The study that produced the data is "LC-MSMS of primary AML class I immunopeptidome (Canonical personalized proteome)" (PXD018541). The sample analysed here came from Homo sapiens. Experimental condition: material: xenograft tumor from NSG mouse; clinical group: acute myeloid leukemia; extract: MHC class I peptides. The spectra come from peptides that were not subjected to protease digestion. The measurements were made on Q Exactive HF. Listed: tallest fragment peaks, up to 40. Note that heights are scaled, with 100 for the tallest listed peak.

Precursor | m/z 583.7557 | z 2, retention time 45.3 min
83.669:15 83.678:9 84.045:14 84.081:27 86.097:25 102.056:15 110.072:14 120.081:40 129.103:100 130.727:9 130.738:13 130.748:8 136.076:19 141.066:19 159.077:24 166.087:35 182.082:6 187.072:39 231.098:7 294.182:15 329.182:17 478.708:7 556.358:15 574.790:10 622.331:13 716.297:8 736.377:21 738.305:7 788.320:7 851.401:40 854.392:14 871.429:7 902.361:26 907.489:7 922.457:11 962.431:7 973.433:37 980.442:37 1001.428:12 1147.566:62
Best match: GEEDNSRNVF
Match confidence: very strong
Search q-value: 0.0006; Organism: Homo sapiens
Annotation: immonium E-H2O 84.045; immonium E 102.056; immonium F 120.081; a2 159.077; y1 166.087; b2 187.072; y5 622.331; y6 736.377; b7 788.320; y7 851.401; b8 902.361; y8-H2O 962.431; a9 973.433; y8 980.442; b9 1001.428